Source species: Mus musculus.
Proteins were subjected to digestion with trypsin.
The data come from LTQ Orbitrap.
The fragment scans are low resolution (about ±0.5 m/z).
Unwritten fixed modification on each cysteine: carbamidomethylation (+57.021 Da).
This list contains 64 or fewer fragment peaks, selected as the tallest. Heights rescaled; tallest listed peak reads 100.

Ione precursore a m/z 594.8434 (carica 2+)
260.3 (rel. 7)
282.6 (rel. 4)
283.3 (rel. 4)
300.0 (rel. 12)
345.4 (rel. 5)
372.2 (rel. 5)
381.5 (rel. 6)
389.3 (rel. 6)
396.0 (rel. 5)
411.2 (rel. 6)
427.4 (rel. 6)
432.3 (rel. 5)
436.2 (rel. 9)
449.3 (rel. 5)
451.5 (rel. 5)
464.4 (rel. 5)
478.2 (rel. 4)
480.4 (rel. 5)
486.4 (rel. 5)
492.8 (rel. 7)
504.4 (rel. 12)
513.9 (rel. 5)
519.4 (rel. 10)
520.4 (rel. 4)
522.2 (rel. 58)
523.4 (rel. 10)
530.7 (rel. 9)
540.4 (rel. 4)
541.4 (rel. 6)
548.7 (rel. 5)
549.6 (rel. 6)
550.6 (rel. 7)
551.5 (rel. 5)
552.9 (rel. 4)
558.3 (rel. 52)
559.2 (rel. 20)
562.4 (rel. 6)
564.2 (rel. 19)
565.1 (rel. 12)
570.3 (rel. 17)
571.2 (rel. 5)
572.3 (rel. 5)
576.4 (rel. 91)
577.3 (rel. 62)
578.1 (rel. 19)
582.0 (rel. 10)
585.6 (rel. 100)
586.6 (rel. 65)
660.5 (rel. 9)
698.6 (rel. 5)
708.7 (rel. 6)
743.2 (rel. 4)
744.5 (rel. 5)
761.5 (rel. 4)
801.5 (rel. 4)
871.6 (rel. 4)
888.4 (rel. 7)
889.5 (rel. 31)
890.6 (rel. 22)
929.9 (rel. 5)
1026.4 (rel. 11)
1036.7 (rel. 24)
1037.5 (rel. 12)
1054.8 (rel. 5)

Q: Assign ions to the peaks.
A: p-H2O 2+ 585.6 | b8 889.5 | b9 1036.7 | b8 13C 890.6 | y2 300.0 | y9 1026.4 | b6 660.5 | b2 260.3 | b3 389.3 | y3-NH3 411.2 | b7-NH3 744.5 | b3-NH3 372.2 | b7 761.5 | b8-H2O 871.6 | y2-NH3 283.3

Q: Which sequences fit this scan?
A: R(+6.02)PETVATQFK(+6.02)
Certainty: confident, 99%

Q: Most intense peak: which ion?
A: mz=585.6; ion=p-H2O 2+; description=the whole peptide after loss of water

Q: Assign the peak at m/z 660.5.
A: At m/z 660.5: b6, corresponding to the first 6 residues (RPETVA), charge 1+.

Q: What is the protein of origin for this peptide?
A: Unconventional myosin-Ic (Myo1c, Q9WTI7), residues 596 to 605.